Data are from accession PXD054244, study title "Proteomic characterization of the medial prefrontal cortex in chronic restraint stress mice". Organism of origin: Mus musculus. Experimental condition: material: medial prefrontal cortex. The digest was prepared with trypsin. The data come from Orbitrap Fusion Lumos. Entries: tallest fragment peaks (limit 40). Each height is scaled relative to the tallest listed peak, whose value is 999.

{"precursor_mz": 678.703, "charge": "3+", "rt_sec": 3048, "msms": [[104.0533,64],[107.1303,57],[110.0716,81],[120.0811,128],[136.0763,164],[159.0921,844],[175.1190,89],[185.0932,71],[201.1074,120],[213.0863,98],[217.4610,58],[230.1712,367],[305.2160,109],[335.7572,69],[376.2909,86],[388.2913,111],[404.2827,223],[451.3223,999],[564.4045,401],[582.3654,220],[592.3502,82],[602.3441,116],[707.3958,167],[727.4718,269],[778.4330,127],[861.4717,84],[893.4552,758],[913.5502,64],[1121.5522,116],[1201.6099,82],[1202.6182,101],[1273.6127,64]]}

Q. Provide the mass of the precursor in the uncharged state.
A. That works out to 2033.087 Da: (m/z − 1.00728) × 3.

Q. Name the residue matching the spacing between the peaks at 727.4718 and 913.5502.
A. The gap comes to 186.0784. The residue that fits is tryptophan (W), residue mass 186.0793.

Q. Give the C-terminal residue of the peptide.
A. K, that is, lysine.

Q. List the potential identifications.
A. (+304.21)-VTSDADPMWYLK(+304.21) (99%)

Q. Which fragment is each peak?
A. 451.3223 is y1 +K(+304.21), 564.4045 is y2 +L, 727.4718 is y3 +Y, 913.5502 is y4 +W, 404.2827 is b1 +(+304.21)-V, 707.3958 is b4 +TSD, 778.4330 is b5 +A, 893.4552 is b6 +D, 1121.5522 is b8 +PM, 376.2909 is a1, 185.0932 is int(DP-CO), 213.0863 is int(DP), 104.0533 is M immonium, 136.0763 is Y immonium, 159.0921 is W immonium, 305.2160 is cleaved tag

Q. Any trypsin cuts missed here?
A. No site was missed.